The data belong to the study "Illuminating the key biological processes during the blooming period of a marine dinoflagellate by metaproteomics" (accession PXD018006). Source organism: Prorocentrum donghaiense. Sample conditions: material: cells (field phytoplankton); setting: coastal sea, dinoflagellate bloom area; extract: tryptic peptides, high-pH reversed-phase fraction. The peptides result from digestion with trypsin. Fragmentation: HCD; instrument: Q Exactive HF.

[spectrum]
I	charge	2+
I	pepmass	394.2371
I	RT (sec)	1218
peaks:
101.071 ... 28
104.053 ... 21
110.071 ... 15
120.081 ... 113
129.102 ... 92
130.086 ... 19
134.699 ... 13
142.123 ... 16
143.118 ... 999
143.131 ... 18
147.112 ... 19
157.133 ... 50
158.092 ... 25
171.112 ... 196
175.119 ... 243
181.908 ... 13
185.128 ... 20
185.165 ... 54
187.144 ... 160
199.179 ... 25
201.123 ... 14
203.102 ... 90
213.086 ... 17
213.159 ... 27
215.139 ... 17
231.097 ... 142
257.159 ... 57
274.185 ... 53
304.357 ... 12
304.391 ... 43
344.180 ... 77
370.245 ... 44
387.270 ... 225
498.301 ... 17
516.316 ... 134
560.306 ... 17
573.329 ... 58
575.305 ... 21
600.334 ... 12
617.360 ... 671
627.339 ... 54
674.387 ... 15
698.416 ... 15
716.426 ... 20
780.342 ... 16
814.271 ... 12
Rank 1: AVTELVR
Confidence: 0.99
PTMs: none
Chemical formula: C34H62N10O11
Theoretical neutral mass: 786.4600 Da
Precursor error: -0.4 ppm
Explained intensity: 78%
Cleavages seen: 6 of 6
Order taken from the database: none
Annotated peaks: a2 (143.118); y1-NH3 (158.092); b2 (171.112); y1 (175.119); int. LV-CO (185.165); int. VT (201.123); int. TE-CO (203.102); int. TE-H2O (213.086); int. LV (213.159); int. TE (231.097); y2-NH3 (257.159); y2 (274.185); int. TEL (344.180); y3-NH3 (370.245); y3 (387.270); y4-H2O (498.301); y4 (516.316); y5-NH3 (600.334); y5 (617.360); y6-H2O (698.416); y6 (716.426)